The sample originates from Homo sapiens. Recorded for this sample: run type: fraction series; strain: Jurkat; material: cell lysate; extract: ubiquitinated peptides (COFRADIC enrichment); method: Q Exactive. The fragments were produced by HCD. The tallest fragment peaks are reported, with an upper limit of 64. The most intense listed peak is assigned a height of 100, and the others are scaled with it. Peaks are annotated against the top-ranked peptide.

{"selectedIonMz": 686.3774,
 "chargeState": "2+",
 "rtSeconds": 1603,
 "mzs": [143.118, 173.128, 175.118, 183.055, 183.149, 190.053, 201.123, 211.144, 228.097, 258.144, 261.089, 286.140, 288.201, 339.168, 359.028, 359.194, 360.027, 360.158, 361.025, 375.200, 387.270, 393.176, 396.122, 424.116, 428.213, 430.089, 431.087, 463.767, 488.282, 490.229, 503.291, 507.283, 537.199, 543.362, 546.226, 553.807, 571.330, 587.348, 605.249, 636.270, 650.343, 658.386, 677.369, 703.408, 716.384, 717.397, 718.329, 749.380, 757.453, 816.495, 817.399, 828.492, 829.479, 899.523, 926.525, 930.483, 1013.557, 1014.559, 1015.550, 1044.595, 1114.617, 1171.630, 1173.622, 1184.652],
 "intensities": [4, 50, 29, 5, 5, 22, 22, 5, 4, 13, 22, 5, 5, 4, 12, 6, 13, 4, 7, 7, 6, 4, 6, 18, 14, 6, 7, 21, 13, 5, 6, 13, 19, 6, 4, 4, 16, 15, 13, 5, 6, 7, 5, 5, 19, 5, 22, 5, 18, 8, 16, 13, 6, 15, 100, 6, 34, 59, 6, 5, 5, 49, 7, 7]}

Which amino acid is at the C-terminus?
R, that is, arginine.

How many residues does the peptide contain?
13 residues.

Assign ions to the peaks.
y1 +R (175.118) | y3 +AE (375.200) | y4 +L (488.282) | y5 +V (587.348) | y6 +E (716.384) | y7 +L (829.479) | y8 +P (926.525) | y8 2+ (463.767) | y9 +S (1013.557) | y9 2+ (507.283) | y10 +T (1114.617) | y11 +G (1171.630) | b2 +SL (201.123) | b3 +G (258.144) | b4 +T (359.194) | b5-H2O (428.213) | a2 (173.128) | precursor-H2O 2+ (677.369) | PL-CO internal (183.149) | PL internal (211.144) | TSP internal (286.140)

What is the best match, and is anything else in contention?
SLGTSPLEVLAER (very strong)

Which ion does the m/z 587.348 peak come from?
The signal at m/z 587.348 is annotated y5: the last 5 residues (VLAER), charge 1+.

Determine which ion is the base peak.
The ion y8 gives the peak at m/z 926.525; it corresponds to the last 8 residues (PLEVLAER), charge 1+.

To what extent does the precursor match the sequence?
Since the calculated m/z is 686.3775, the error works out to -0.2 ppm.